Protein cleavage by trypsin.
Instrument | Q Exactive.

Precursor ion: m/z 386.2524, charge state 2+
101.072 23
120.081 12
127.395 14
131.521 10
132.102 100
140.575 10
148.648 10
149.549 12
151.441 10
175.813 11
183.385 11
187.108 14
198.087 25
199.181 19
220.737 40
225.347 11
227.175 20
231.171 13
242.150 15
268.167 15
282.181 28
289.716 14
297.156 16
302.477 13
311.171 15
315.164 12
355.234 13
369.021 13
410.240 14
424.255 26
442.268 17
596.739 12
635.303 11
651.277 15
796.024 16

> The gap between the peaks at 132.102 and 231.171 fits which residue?
Observed 99.069, residue mass 99.068, matched to valine (V).

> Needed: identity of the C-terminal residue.
L/I, that is, leucine or isoleucine.

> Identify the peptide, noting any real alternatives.
LLQSVVI
Confidence in the match: very strong

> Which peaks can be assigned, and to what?
immonium Q (101.07) | y1 (132.10) | a2 (199.18) | b2 (227.18) | y2 (231.17) | internal QSV-H2O (297.16) | internal QSV (315.16) | b3 (355.23) | b4-H2O (424.26) | b4 (442.27)

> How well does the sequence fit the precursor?
From the calculated m/z, 386.2524, an error of +0.1 ppm follows.